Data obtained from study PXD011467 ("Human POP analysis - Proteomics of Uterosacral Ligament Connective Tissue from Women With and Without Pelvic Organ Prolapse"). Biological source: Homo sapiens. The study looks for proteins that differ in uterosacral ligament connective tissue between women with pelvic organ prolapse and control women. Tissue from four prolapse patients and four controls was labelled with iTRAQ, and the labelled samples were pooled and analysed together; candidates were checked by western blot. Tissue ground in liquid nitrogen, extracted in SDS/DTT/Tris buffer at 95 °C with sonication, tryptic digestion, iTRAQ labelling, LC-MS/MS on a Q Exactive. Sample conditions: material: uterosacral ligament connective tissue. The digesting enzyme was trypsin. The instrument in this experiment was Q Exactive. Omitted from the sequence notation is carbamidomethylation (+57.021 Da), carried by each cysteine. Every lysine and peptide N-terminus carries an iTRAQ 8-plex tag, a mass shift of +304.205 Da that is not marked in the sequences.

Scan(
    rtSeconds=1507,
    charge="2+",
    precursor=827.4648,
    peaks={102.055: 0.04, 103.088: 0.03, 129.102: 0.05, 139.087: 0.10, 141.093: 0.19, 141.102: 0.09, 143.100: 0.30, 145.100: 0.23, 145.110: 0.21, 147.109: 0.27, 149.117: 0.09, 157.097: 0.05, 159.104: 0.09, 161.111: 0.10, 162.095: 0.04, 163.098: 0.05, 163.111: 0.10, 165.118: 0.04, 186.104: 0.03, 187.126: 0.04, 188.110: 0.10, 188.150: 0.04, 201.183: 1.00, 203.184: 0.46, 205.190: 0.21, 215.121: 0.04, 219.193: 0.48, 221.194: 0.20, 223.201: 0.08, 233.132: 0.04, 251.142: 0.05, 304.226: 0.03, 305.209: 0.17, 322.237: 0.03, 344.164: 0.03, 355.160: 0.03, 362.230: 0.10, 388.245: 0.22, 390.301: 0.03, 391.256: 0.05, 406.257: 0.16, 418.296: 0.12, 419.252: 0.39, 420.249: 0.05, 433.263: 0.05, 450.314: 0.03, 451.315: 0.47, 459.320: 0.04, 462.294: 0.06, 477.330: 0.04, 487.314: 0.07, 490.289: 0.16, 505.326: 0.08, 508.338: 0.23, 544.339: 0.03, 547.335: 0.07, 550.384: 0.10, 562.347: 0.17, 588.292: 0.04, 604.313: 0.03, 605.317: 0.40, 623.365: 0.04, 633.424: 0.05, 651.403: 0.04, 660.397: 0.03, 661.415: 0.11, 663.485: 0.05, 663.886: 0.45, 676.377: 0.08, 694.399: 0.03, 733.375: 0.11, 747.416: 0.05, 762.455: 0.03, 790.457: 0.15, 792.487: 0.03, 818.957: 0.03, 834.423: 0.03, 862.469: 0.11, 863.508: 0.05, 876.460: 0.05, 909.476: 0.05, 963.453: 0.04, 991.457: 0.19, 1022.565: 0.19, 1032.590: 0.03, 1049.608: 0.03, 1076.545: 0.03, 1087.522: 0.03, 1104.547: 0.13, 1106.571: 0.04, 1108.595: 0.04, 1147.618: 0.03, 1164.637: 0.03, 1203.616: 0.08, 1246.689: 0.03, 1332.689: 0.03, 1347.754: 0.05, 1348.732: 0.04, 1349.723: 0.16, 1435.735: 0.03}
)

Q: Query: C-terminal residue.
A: Lysine (K).

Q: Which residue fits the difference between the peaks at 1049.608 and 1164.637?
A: That is a gap of 115.029, so it matches aspartate (D) (residue mass 115.027).

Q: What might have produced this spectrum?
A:
1) NADQEELVK, probability 99%

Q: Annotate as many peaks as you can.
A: 102.055: imm E | 305.209: intact tag | 388.245: y(4)-NH3++ | 391.256: a(1) | 419.252: b(1) | 451.315: y(1) | 462.294: a(2) | 490.289: b(2) | 550.384: y(2) | 588.292: b(3)-NH3 | 605.317: b(3) | 733.375: b(4) | 818.957: prec-NH3++ | 991.457: b(6) | 1032.590: y(6)-NH3 | 1049.608: y(6) | 1076.545: a(7) | 1087.522: b(7)-NH3 | 1104.547: b(7) | 1147.618: y(7)-NH3 | 1164.637: y(7) | 1203.616: b(8)

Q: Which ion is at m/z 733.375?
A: m/z 733.375 corresponds to b(4), i.e. the first 4 residues (NADQ), charge 1+.

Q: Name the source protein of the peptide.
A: Collagen alpha-3(VI) chain (COL6A3, P12111), residues 1372 to 1380.